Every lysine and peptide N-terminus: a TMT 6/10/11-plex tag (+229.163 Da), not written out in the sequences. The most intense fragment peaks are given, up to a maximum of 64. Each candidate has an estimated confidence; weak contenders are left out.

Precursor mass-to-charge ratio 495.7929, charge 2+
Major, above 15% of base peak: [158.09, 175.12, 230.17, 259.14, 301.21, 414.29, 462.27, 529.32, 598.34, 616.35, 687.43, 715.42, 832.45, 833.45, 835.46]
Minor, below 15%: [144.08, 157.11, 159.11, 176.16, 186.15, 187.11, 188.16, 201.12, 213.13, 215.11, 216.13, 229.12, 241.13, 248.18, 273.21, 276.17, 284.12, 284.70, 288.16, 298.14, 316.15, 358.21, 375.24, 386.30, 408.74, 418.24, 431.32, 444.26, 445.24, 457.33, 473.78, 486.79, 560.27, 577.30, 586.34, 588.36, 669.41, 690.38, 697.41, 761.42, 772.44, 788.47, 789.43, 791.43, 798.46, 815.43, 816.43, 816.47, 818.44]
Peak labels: y1 +R at 175.12; y2 +T at 276.17; y3 +V at 375.24; y4 +S at 462.27; y5 +D at 577.30; y6 +L at 690.38; b1 +A at 301.21; b2 +L at 414.29; b3 +D at 529.32; b4 +S at 616.35; b5 +V at 715.42; b6 +T at 816.47; y1-H2O at 157.11; y1-NH3 at 158.09; y2-NH3 at 259.14; y3-NH3 at 358.21; y4-H2O at 444.26; y4-NH3 at 445.24; y5-NH3 at 560.27; b4-H2O at 598.34; b5-H2O at 697.41; b6-H2O at 798.46; a1 at 273.21; a2 at 386.30; a4 at 588.36; a5 at 687.43; a6 at 788.47; prec-H2O^2+ at 486.79; internal-SV-CO at 159.11; internal-SV at 187.11; internal-VT at 201.12; internal-LD at 229.12; internal-SVT at 288.16; internal-LDS-H2O at 298.14; internal-LDS at 316.15; whole tag at 230.17
Putative peptide: ALDSVTR 60%; alternatively AIDSVTR 40%
Mass alone cannot separate the I and L versions.

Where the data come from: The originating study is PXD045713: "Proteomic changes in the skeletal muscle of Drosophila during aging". Source organism: Drosophila melanogaster. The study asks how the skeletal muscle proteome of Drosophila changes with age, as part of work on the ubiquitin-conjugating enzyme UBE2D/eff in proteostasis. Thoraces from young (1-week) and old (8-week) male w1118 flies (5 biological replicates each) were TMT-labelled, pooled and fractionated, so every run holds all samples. Experimental condition: run type: fraction series; strain: w1118; material: thorax (skeletal muscle), male; mixed conditions: age 1 week and 8 weeks; fraction: 14. Digested with trypsin. Recorded with HCD fragmentation (instrument: Orbitrap Fusion).